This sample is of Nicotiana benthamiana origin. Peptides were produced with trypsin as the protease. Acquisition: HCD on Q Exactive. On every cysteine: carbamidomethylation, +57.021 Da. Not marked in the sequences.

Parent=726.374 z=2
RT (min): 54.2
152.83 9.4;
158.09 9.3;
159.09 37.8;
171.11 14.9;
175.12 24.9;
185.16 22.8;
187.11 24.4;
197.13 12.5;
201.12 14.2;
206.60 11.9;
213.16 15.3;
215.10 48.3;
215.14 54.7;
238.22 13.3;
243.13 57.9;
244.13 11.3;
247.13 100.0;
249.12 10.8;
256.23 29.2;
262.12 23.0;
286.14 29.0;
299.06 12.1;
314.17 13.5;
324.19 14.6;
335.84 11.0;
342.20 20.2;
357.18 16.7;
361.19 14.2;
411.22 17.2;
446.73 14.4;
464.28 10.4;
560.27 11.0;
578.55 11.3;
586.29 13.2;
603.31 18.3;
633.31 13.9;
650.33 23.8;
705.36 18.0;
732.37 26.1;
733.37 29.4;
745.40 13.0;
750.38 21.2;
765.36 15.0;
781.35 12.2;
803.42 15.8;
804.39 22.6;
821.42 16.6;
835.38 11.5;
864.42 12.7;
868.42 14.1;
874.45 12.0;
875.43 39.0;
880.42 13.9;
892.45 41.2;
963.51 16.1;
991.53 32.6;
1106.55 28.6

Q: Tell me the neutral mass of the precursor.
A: Neutral mass = 2 × (m/z − 1.00728) = 1450.733 Da.

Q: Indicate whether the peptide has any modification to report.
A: None.

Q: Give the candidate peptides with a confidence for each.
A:
  EIVFNFAAVDVLD (99%)

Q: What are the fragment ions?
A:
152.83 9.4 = ?;
158.09 9.3 = ?;
159.09 37.8 = ?;
171.11 14.9 = int AV;
175.12 24.9 = ?;
185.16 22.8 = int IV-CO;
187.11 24.4 = int VD-CO;
197.13 12.5 = ?;
201.12 14.2 = ?;
206.60 11.9 = ?;
213.16 15.3 = int IV;
215.10 48.3 = int VD;
215.14 54.7 = a2;
238.22 13.3 = ?;
243.13 57.9 = b2;
244.13 11.3 = ?;
247.13 100.0 = y2;
249.12 10.8 = ?;
256.23 29.2 = ?;
262.12 23.0 = int FN;
286.14 29.0 = int AVD;
299.06 12.1 = ?;
314.17 13.5 = int VDV;
324.19 14.6 = b3-H2O;
335.84 11.0 = ?;
342.20 20.2 = b3;
357.18 16.7 = int AAVD;
361.19 14.2 = int VFN;
411.22 17.2 = ?;
446.73 14.4 = ?;
464.28 10.4 = ?;
560.27 11.0 = ?;
578.55 11.3 = ?;
586.29 13.2 = b5-NH3;
603.31 18.3 = b5;
633.31 13.9 = ?;
650.33 23.8 = ?;
705.36 18.0 = ?;
732.37 26.1 = b6-H2O;
733.37 29.4 = ?;
745.40 13.0 = ?;
750.38 21.2 = b6;
765.36 15.0 = ?;
781.35 12.2 = ?;
803.42 15.8 = b7-H2O;
804.39 22.6 = b7-NH3;
821.42 16.6 = b7;
835.38 11.5 = ?;
864.42 12.7 = ?;
868.42 14.1 = ?;
874.45 12.0 = b8-H2O;
875.43 39.0 = b8-NH3;
880.42 13.9 = ?;
892.45 41.2 = b8;
963.51 16.1 = ?;
991.53 32.6 = b9;
1106.55 28.6 = b10

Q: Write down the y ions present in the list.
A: y2.

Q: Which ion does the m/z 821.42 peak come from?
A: Peak m/z 821.42 -> b7: the first 7 residues (EIVFNFA), charge 1+.

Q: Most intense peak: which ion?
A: m/z 247.13 is labelled y2, which refers to the last 2 residues (LD), charge 1+.